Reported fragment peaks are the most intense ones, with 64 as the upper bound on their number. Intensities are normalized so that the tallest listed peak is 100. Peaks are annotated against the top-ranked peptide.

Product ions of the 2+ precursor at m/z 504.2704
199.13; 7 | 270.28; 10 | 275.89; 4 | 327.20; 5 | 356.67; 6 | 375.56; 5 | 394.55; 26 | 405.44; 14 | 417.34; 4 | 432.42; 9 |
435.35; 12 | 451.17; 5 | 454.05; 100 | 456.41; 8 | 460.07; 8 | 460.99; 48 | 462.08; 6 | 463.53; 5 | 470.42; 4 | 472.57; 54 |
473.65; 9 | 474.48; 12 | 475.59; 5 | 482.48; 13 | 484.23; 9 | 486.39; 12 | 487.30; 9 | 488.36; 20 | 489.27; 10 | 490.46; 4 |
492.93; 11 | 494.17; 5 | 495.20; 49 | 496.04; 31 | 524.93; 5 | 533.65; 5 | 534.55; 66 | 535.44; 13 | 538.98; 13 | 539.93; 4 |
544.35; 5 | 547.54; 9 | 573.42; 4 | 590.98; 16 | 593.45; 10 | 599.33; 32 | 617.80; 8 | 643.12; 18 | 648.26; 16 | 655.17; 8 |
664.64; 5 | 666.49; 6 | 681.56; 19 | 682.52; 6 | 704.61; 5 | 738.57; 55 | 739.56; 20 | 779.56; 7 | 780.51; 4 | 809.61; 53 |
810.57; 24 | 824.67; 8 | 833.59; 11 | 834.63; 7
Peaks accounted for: 435.35 = y(3) +M[Oxidation]LR, 534.55 = y(4) +V, 681.56 = y(5) +F, 738.57 = y(6) +G, 809.61 = y(7) +A, 405.44 = y(7)²⁺, 454.05 = y(8)²⁺ +P, 199.13 = b(2) +TP, 270.28 = b(3) +A, 327.20 = b(4) +G, 474.48 = b(5) +F, 573.42 = b(6) +V, 833.59 = b(8) +M[Oxidation]L, 417.34 = y(3)-H2O, 456.41 = b(5)-H2O, 495.20 = precursor-H2O²⁺, 535.44 = y(4) M+1, 682.52 = y(5) M+1, 739.56 = y(6) M+1, 810.57 = y(7) M+1, 834.63 = b(8) M+1
What it could be:
1. TPAGFVM[Oxidation]LR [very high, 99%]
PTMs: oxidation on M7 | Matched intensity: 50% | Residues whose order the peaks leave open: M7-L8

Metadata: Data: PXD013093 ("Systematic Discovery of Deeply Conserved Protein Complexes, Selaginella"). The biological source of the sample is Selaginella moellendorffii. Recorded for this sample: run type: fraction series; material: green tissue; extract: native protein extract, size exclusion chromatography; fraction: SEC fraction 06. Peptides were generated by digestion with trypsin. Instrument for these spectra: Orbitrap Fusion Lumos. Fragment m/z values are accurate only to about 0.5.